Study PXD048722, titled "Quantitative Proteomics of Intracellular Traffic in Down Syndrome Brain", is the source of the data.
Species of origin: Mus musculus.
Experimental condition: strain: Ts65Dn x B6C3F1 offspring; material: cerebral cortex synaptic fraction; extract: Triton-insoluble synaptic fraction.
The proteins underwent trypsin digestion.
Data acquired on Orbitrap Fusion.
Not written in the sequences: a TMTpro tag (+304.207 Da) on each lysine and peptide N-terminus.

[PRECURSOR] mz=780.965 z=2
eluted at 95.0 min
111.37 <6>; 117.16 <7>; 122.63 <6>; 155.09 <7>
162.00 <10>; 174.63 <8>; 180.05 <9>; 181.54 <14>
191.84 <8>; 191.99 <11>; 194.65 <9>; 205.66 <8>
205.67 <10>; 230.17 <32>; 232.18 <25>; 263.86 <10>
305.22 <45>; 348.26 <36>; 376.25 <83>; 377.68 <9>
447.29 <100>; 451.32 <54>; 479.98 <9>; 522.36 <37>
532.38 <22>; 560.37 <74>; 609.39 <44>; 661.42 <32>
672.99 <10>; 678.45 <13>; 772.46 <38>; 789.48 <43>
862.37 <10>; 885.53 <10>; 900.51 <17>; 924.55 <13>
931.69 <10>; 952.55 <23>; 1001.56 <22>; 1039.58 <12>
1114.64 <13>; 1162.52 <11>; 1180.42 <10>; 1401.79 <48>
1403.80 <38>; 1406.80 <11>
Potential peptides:
1) AALTQYSAK: 0.99
Molecular formula: C58[13C]14H119N13[15N]4O20
Explained intensity: 65%
Cleavages seen: 8 of 8
From protein: SRC kinase signaling inhibitor 1 (Srcin1, Q9QWI6)
Protein's organism: Mus musculus
Annotated peaks:
mz,ion
447.29,b2
376.25,b1
560.37,b3
451.32,y1
305.22,cleaved tag
609.39,y3
789.48,b5
772.46,y4
522.36,y2
348.26,a1
661.42,b4
952.55,b6
1001.56,y6
532.38,a3
900.51,y5
1114.64,y7
924.55,a6
1039.58,b7